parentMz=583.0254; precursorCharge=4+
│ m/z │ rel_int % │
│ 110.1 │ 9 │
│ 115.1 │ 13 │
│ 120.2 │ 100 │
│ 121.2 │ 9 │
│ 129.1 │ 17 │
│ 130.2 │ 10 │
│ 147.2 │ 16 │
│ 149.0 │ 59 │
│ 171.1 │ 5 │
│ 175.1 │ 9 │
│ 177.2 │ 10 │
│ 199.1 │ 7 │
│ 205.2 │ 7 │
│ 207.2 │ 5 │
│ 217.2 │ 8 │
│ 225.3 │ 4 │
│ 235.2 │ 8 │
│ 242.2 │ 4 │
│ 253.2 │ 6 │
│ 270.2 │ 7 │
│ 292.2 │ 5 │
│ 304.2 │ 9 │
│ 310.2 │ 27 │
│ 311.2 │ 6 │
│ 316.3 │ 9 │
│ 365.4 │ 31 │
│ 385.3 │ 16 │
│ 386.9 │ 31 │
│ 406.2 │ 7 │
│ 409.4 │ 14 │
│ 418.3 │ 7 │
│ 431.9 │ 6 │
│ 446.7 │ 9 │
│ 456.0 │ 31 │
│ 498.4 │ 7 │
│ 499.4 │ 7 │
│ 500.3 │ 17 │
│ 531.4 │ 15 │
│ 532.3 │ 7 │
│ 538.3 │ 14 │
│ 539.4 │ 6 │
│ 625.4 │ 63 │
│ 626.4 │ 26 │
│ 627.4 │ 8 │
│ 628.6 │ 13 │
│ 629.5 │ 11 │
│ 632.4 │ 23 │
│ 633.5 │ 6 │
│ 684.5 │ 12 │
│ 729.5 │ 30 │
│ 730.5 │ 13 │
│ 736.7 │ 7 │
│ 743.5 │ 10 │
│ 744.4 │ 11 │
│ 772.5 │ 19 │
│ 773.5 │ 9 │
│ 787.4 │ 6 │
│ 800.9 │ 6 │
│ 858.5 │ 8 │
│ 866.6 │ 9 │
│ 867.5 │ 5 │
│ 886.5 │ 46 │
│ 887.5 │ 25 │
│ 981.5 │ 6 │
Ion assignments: 175.1 y1 +R | 304.2 y2 +E | 418.3 y3 +N | 531.4 y4 +L | 632.4 y5 +T | 729.5 y6 +P | 365.4 y6 2+ | 866.6 y7 +H | 981.5 y8 +D | 736.7 y12 2+ | 270.2 b2 +RI | 385.3 b3 +N[+0.9840] | 500.3 b4 +N[+0.9840] | 744.4 b6 +ED | 858.5 b7 +N | 800.9 b13 2+ | 253.2 b2-NH3 | 129.1 a1 | 110.1 imm H | 120.2 imm F | 532.3 y4 M+1 | 633.5 y5 M+1 | 730.5 y6 M+1 | 867.5 y7 M+1
Leading candidate: RIN[+0.9840]N[+0.9840]EDNSQFKDHPTLNER, moderate; RIN[+0.9840]NEDN[+0.9840]SQFKDHPTLNER, very weak
Source protein: Serine/threonine-protein kinase tousled-like 1 (TLK1, Q9UKI8)
Protein's organism: Homo sapiens

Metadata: Organism of origin: Homo sapiens. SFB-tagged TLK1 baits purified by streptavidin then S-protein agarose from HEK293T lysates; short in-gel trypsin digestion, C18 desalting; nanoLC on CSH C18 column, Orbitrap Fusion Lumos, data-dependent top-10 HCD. The sample: strain: HEK293T; material: cells; treatment: tandem affinity purification with SFB-TLK1 bait; extract: streptavidin and S-protein affinity purified complexes. Enzyme: trypsin. Mass spectrometer: Orbitrap Fusion Lumos. Expect fragment mass errors of up to 0.5 m/z.